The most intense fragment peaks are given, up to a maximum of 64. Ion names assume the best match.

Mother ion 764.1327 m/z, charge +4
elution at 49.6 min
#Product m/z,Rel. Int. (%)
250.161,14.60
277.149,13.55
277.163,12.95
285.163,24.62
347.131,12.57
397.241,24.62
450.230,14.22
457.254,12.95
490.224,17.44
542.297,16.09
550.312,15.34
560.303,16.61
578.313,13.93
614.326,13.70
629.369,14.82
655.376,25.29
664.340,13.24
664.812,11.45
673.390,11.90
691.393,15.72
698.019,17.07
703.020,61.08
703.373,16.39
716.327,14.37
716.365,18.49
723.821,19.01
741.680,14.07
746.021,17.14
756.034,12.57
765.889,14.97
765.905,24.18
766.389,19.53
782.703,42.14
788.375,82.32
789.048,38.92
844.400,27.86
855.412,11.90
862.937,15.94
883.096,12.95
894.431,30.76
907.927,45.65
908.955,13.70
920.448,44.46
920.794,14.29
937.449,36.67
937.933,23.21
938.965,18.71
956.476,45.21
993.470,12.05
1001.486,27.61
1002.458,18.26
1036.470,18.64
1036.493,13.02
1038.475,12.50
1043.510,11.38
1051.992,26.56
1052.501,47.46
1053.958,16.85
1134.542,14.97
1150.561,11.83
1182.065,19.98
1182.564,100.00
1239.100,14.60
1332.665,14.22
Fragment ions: y9 = 1036.470 | y12^2 +C[Carbamidomethyl]HI = 723.821 | y14^2 +QI = 844.400 | y16^2 +SV = 937.449 | y17^2 +Q = 1001.486 | y18^2 +T = 1051.992 | y19^3 +Y = 756.034 | y20^2 +P = 1182.065 | y20^3 = 788.375 | y23^2 +STL = 1332.665 | b2 +IY = 277.149 | b5 +IST = 578.313 | b6 +L = 691.393 | y18-NH3^2 = 1043.510 | b5-H2O = 560.303 | b6-H2O = 673.390 | int(PYTQ) = 490.224 | y18^2+i = 1052.501
Possible sequences:
- IYISTLPYTQSVQIC[Carbamidomethyl]HIEGSQHHVDK - 90%
Mods: carbamidomethylation on C15 | Formula: C135H209N37O42S | Monoisotopic mass: 3052.5077 Da | Share of listed intensity explained: 30% | Bond coverage: 11 of 25 | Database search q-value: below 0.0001 | Protein: A-kinase anchor protein 1, mitochondrial (AKAP1, Q92667) | Position in protein: 641-666 | Organism: Homo sapiens | Measured neutral mass: 3052.502 Da | Residues whose order the peaks leave open: I1-Y2, S4-T5, S11-V12, Q13-I14, C15-I17, E18-K26

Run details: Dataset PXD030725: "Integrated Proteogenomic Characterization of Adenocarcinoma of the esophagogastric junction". The biological material was derived from Homo sapiens. The sample: material: esophagogastric junction tissue. The digestion used trypsin. The spectra were recorded on autoflex.